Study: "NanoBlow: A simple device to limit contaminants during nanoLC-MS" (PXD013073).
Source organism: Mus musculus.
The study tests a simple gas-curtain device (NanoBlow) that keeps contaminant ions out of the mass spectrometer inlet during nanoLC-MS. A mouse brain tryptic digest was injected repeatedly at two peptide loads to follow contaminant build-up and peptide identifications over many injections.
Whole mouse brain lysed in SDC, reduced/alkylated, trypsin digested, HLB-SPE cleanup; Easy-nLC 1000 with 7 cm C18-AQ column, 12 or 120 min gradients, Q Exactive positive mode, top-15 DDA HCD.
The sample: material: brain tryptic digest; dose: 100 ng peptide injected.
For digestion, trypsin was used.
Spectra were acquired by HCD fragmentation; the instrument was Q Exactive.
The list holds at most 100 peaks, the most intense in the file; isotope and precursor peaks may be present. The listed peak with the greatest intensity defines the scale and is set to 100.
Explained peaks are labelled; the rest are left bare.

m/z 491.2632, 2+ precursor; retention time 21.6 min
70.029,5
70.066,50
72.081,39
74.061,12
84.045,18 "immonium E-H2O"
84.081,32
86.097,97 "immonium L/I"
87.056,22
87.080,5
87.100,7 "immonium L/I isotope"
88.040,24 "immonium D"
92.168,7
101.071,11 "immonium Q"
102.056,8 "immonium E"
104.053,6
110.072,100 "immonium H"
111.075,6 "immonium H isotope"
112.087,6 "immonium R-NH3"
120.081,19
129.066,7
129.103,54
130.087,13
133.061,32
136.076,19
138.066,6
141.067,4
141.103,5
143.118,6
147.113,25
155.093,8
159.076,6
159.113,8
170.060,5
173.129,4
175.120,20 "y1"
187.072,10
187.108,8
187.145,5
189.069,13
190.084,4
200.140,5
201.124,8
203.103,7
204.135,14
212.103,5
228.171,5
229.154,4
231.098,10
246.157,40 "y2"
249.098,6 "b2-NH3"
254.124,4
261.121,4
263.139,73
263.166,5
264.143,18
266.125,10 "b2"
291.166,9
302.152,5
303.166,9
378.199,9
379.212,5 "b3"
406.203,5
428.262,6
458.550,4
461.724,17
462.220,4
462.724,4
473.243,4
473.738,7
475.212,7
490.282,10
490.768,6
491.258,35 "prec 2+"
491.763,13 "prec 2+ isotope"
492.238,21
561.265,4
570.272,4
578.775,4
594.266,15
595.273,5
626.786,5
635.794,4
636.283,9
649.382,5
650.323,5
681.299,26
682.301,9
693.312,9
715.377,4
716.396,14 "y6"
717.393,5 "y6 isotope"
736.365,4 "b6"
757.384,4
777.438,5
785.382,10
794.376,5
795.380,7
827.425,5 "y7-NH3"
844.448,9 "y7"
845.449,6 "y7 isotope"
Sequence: HQLLEDAR, 95%
Modifications: none; Monoisotopic mass: 980.5039 Da; Precursor error: +8.0 ppm; Source protein: Liprin-alpha 4 (Ppfia4, B8QI36); Order taken from the database: L4-D6